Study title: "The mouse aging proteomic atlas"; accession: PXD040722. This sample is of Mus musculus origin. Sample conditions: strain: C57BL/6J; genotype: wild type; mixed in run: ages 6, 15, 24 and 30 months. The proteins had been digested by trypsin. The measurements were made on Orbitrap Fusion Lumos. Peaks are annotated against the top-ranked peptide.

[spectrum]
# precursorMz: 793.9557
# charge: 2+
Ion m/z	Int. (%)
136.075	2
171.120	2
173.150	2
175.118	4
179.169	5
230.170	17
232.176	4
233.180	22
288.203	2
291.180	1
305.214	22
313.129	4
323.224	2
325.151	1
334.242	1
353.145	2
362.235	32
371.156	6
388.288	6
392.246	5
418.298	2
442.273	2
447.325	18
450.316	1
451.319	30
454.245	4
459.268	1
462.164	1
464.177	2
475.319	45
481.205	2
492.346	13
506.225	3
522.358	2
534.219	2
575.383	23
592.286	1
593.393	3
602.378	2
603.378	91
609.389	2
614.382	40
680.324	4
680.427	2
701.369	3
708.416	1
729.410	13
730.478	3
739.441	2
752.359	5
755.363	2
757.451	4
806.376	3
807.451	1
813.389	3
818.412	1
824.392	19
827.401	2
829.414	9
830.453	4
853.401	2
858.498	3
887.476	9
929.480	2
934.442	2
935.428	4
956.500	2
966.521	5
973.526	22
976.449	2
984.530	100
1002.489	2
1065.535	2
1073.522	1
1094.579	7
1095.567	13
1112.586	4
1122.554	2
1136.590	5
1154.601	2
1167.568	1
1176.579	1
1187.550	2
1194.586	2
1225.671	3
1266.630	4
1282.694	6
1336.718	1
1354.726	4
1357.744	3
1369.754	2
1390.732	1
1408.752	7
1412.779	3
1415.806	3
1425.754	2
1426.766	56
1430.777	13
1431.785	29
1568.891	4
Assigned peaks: 451.319 y(1) +K[+304.2071], 614.382 y(2) +Y, 729.410 y(3) +D, 830.453 y(4) +T, 887.476 y(5) +G, 984.530 y(6) +P, 1112.586 y(7) +Q, 1225.671 y(8) +L, 362.235 b(1) +[+304.2071]-G, 475.319 b(2) +L, 603.378 b(3) +Q, 757.451 b(5) +PG, 858.498 b(6) +T, 973.526 b(7) +D, 1136.590 b(8) +Y, 966.521 y(6)-H2O, 1094.579 y(7)-H2O, 1095.567 y(7)-NH3, 739.441 b(5)-H2O, 956.500 b(7)-NH3, 334.242 a(1), 447.325 a(2), 575.383 a(3), 371.156 internal PGTD, 534.219 internal PGTDY, 136.075 immonium Y, 305.214 intact tag
First choice: [+304.2071]-GLQPGTDYK[+304.2071] (99%)
Modifications: a TMTpro tag on the N-terminus and a TMTpro tag on K9
Chemical formula: C59[13C]14H117N13[15N]4O21
Theoretical neutral mass: 1585.8961 Da
Mass error: +0.5 ppm
Intensity explained: 59%
Cleavages seen: 8 of 8
Source protein: Fibronectin (Fn1, P11276)
Taxon: Mus musculus
Neutral mass: 1585.897 Da
Cleavage: one end was not made by the enzyme